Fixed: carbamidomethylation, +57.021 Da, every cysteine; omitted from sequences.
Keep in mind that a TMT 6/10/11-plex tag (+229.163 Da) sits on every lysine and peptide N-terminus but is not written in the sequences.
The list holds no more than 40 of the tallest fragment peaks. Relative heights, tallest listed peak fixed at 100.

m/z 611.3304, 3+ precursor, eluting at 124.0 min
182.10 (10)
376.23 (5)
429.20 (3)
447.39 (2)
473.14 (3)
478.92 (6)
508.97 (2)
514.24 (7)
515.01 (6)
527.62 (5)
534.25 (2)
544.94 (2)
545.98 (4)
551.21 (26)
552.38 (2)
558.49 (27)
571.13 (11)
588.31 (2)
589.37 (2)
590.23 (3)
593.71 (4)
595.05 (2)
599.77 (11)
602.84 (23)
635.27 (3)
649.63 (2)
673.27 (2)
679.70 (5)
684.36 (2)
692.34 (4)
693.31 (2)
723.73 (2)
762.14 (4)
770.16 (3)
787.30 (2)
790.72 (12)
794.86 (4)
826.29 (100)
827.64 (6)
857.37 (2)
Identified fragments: 182.10 y1 | 447.39 y4 | 478.92 b8 2+ | 534.25 y5 | 571.13 b10 2+ | 599.77 b11 2+ | 635.27 y6 | 692.34 y7 | 693.31 y7 isotope | 762.14 b14 2+ | 790.72 b15 2+ | 826.29 b16 2+
Matches:
1. TGVDALAVAIGTSHGAY (confident, 99%)
Modified residues: only the fixed ones | Elemental formula: C78[13C]4H131N20[15N]O26 | Theoretical neutral mass: 1830.9679 Da | Precursor mass error: +0.8 ppm | Bonds covered: 8 of 16 | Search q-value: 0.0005 | Source protein: fructose-bisphosphate aldolase (FBA, A0SNW9) | Location: 165-181 | Organism: Paratrimastix pyriformis | Measured neutral mass: 1830.969 Da

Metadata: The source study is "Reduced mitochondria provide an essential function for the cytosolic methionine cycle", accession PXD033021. Source species: Paratrimastix pyriformis. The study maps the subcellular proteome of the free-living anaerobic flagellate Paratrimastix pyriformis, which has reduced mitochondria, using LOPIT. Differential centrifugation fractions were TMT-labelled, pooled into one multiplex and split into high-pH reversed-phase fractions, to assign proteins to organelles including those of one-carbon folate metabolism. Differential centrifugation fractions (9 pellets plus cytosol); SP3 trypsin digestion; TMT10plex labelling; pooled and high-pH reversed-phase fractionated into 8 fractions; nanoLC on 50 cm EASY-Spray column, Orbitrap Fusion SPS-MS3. Proteolysis was carried out with trypsin. The instrument was Orbitrap Fusion, and the fragmentation method was CID. The fragment scans are low resolution (about ±0.5 m/z).